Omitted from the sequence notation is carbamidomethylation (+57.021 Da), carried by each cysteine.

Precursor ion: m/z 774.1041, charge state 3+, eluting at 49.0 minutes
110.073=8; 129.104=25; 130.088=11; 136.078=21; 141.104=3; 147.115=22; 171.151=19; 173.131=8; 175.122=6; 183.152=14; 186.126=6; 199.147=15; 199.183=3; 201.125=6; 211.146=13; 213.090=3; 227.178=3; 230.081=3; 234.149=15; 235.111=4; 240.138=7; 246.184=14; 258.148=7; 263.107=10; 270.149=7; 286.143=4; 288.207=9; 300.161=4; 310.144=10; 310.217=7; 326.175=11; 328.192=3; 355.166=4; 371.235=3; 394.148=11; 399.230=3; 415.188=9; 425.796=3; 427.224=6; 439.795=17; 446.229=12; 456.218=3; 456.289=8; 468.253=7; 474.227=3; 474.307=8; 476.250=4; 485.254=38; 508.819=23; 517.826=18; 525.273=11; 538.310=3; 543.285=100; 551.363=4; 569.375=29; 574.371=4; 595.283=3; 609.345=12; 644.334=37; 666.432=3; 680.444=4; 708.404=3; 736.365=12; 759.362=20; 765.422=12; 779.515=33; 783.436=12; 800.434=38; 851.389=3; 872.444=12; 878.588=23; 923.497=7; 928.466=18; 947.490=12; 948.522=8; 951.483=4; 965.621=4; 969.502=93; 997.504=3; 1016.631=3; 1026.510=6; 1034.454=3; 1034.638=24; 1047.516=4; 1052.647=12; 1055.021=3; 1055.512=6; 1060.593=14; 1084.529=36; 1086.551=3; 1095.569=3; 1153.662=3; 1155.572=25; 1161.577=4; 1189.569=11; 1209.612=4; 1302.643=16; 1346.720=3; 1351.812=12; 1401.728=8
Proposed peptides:
  QAKKIPIVSSLADPLDTPPDSK [98%]
Elemental formula: C103H174N26O34 | Monoisotopic mass: 2319.2686 Da | Matched intensity: 62% | Bonds covered: 18 of 21 | Precursor neutral mass: 2319.290 Da
Assigned peaks: 147.115 is y1, 234.149 is y2, 446.229 is y4, 543.285 is y5, 644.334 is y6, 759.362 is y7, 872.444 is y8, 969.502 is y9, 485.254 is y9++, 1084.529 is y10, 1155.572 is y11, 328.192 is b3, 456.289 is b4, 569.375 is b5, 666.432 is b6, 779.515 is b7, 878.588 is b8, 439.795 is b8++, 965.621 is b9, 1052.647 is b10, 1351.812 is b13, 129.104 is y1-H2O, 130.088 is y1-NH3, 525.273 is y5-H2O, 951.483 is y9-H2O, 476.250 is y9-H2O++, 551.363 is b5-H2O, 474.307 is b9-H2O++, 1034.638 is b10-H2O, 517.826 is b10-H2O++, 574.371 is b11-H2O++, 173.131 is int SL-CO, 183.152 is int IP-CO, 201.125 is int SL, 211.146 is int IP, 213.090 is int DP, 300.161 is int LAD, 310.144 is int PPD, 310.217 is int PIV, 326.175 is int DPL, 427.224 is int PLDT

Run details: The sample under study is from Homo sapiens. MS2 fragmentation method: HCD.